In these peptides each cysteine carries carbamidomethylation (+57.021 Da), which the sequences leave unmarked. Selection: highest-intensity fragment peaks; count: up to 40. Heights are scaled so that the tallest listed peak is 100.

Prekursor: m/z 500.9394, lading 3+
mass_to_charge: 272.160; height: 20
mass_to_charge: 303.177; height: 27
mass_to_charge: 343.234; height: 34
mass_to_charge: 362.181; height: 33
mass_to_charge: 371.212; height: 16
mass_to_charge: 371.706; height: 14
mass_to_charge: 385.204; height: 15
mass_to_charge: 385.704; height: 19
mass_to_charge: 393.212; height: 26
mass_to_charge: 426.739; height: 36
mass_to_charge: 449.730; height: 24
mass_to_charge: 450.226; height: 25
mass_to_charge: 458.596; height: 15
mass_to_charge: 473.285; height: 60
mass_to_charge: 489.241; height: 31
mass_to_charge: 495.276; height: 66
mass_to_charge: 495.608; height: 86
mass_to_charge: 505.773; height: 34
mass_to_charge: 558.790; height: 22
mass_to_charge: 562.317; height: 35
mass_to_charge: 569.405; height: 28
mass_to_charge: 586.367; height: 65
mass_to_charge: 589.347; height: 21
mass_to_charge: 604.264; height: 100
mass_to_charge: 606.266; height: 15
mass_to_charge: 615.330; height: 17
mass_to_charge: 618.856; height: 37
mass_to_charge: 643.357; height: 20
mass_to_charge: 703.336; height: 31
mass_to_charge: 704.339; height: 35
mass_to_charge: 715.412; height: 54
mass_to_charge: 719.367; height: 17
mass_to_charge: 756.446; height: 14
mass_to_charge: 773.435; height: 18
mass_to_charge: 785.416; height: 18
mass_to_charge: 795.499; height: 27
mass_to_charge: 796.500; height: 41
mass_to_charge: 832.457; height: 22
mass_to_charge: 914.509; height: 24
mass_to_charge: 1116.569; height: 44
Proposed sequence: TVALN[Deamidated]SGTLYHPVK (85%)
Modifications: deamidation on N5
Calculated mass: 1499.7984 Da
Precursor error: -1.3 ppm
Share of listed intensity explained: 15%
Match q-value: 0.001
Observed mass: 1499.796 Da
Assigned peaks: 1116.569 [y10] | 343.234 [y3] | 914.509 [y8] | 558.790 [y10^2] | 272.160 [b3] | 643.357 [y5] | 615.330 [y11^2] | 756.446 [y6]

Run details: The proteins had been digested by trypsin. Measured on Orbitrap Exploris 480 (HCD).